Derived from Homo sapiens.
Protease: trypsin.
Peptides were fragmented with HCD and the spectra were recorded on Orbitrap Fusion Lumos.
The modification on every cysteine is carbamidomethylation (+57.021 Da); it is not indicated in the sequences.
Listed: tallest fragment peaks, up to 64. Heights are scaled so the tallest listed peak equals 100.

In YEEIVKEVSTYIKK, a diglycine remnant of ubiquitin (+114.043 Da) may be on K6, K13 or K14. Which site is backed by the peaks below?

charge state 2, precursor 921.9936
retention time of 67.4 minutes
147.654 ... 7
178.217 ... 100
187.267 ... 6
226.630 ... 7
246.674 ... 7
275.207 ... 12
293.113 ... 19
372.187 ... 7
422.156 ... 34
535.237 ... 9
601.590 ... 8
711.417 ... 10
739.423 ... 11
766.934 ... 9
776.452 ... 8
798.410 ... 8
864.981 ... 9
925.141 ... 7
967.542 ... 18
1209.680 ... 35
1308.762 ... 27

Placement on K6 fits y2+ at 275.207, y6+ at 739.423 and y8+ at 967.542; placement on K13 does not. y2+ at 275.207, y6+ at 739.423 and y8+ at 967.542 can be matched with the modification on K6, but not with it on K14. K6 is the modified position, so the peptide reads YEEIVK(gg)EVSTYIKK.

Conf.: 99%
Matched peaks:
- y2+, 275.21
- y6+, 739.42
- y8+, 967.54
- y9+, 1209.68
- y10+, 1308.76
- y11++, 711.42
- b2+, 293.11
- b3+, 422.16
- b4+, 535.24
- y12-H2O++, 766.93
- int. K(gg)E, 372.19